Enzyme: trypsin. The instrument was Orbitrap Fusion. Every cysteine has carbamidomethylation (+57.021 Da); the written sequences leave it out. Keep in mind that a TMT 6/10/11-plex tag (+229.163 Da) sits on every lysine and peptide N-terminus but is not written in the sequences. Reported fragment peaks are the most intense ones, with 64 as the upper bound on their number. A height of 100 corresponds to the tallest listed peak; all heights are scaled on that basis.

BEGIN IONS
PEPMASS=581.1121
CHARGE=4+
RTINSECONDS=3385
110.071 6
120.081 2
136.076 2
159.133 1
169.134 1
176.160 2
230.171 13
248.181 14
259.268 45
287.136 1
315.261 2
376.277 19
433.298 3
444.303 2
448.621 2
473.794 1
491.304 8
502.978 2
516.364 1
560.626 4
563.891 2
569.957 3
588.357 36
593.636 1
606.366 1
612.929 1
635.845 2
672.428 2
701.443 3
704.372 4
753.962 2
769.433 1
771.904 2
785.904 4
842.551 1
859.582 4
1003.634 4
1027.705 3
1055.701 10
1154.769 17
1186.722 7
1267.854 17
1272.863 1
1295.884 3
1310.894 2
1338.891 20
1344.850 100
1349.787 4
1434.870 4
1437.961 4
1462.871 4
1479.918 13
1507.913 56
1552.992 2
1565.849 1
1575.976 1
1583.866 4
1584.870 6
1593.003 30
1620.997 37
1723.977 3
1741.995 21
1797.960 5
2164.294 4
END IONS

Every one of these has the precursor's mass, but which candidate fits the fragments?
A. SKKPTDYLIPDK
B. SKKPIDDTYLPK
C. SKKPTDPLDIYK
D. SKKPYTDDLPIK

Best fit: A
b and y ions that find a matching peak: 8 for A, 3 for B, 3 for C and 3 for D.

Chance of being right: 0.99
Fragment annotation:
1344.85 → b6
1507.91 → b7
1621.00 → b8
588.36 → y3
1593.00 → a8
376.28 → y1
1479.92 → a7
230.17 → cleaved tag
491.30 → y2
701.44 → y4
136.08 → immonium Y
516.36 → b3++